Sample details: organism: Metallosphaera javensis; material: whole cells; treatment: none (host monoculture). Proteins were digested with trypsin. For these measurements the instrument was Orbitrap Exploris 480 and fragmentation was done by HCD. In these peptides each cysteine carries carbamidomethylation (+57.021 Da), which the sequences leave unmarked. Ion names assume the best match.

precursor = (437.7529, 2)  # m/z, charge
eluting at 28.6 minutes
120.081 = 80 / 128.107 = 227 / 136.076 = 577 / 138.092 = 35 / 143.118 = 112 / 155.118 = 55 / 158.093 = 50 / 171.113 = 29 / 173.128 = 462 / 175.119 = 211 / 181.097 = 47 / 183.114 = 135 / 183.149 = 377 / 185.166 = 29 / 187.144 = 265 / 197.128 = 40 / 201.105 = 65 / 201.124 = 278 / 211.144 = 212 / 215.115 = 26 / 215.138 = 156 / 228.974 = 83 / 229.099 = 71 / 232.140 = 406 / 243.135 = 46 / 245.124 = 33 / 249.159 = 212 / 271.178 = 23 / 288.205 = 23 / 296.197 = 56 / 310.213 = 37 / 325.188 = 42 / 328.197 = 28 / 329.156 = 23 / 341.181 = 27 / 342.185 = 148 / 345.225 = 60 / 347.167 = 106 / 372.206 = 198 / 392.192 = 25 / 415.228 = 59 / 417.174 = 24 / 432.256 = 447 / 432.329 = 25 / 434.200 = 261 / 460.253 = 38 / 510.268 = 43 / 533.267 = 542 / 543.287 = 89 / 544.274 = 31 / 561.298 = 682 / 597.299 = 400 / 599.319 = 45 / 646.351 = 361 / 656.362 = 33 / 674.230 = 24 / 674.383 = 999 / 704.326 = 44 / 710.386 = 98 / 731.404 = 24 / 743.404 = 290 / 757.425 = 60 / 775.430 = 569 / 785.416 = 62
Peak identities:
175.119	y1 +R
288.205	y2 +I
345.225	y3 +G
432.256	y4 +S
561.298	y5 +E
674.383	y6 +L
775.430	y7 +T
201.124	b2 +VT
158.093	y1-NH3
271.178	y2-NH3
328.197	y3-NH3
415.228	y4-NH3
543.287	y5-H2O
544.274	y5-NH3
757.425	y7-H2O
183.114	b2-H2O
296.197	b3-H2O
173.128	a2
143.118	internal GI-CO
171.113	internal GI
187.144	internal TL-CO
197.128	internal TL-H2O
215.138	internal TL
243.135	internal LE
Suggested sequence: VTLESGIR
Assignment confidence: 0.99
Molecular formula: C37H67N11O13
Monoisotopic mass: 873.4920 Da
Error: -0.8 ppm
Matched intensity: 47%
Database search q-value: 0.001
Precursor neutral mass: 873.491 Da
Order taken from the database: none
Probably co-isolated: MPIVSDGR/2 at m/z 437.73, with b2 229.099, y2 232.140, b3 342.185, y3 347.167, y4 434.200, y5 533.267, y6 646.351, y7 743.404